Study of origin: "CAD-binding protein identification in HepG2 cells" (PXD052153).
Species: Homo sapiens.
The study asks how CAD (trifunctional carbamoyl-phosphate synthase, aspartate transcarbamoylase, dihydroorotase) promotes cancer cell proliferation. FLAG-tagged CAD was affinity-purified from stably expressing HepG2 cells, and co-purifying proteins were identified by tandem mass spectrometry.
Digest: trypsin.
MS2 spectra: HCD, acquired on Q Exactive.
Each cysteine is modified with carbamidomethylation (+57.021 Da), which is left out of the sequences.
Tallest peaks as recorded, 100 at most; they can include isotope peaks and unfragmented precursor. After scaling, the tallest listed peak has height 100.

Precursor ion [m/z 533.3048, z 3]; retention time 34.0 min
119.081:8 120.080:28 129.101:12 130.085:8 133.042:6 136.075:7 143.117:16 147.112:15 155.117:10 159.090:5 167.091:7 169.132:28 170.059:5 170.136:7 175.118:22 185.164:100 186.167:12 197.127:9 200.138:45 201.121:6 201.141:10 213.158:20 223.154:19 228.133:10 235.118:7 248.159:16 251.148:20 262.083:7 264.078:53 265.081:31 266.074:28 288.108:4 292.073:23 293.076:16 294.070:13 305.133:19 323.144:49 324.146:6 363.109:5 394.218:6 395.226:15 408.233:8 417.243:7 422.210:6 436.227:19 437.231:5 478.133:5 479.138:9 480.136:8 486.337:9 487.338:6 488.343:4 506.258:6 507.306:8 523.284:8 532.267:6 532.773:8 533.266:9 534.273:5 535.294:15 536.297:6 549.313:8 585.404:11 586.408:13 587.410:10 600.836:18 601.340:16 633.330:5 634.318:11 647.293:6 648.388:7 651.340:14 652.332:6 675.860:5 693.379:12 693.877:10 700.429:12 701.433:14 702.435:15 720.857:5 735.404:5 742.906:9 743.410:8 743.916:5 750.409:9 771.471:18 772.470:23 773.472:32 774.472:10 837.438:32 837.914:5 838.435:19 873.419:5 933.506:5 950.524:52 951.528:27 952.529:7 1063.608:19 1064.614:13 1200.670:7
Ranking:
1. LVGQHILSVQQFTK, probability 99%
Error: -3.9 ppm
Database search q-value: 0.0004
Protein: Multifunctional protein CAD (CAD, P27708)
Position in protein: 1921-1934
Measured neutral mass: 1596.893 Da
Termini: one end was not made by the enzyme
Order not shown by the fragments: G3-Q4
Peak identities:
mz,ion
147.112,y1
248.159,y2
395.226,y3
523.284,y4
651.340,y5
750.409,y6
837.438,y7
950.524,y8
1063.608,y9
1200.670,y10
600.836,y10++
693.379,y12++
742.906,y13++
213.158,b2
535.294,b5
129.101,y1-H2O
130.085,y1-NH3
506.258,y4-NH3
633.330,y5-H2O
634.318,y5-NH3
933.506,y8-NH3
185.164,a2
323.144,internal-GQH
422.210,internal-VGQH
436.227,internal-GQHI
120.080,Imm-F
186.167,a2 isotope
324.146,internal-GQH isotope
437.231,internal-GQHI isotope
536.297,b5 isotope
601.340,y10++ isotope
693.877,y12++ isotope
743.410,y13++ isotope
743.916,y13++ 2nd isotope
838.435,y7 isotope
951.528,y8 isotope
952.529,y8 2nd isotope
1064.614,y9 isotope